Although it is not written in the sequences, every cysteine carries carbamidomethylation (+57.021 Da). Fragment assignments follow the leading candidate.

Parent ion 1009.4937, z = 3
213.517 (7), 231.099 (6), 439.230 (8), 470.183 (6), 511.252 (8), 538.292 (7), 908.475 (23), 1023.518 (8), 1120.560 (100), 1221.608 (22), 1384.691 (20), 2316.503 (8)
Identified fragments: {"y3 +YTR": 439.230, "y4 +V": 538.292, "y7 +QEI": 908.475, "y9 +PD": 1120.560, "y10 +T": 1221.608, "y11 +Y": 1384.691, "b6": 511.252, "b12": 1023.518, "int TE": 231.099}
Candidate peptides: {"AGGPDITVGTGPFELTEYTPDQEIVYTR": 0.90}
Modified residues: none | Elemental formula: C135H204N32O47 | Error: +1.2 ppm | Explained intensity: 90% | Bond coverage: 8 of 27 | Stretches of unproven order: A1-I6, T7-P12, F13-E17, P20-D21, Q22-I24, Y26-R28

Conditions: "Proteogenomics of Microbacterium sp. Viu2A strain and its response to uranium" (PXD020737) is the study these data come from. Taxonomy: Microbacterium sp. Conditions of this sample: strain: Viu2A. Proteins were proteolysed with trypsin. Acquisition instrument: Q Exactive HF.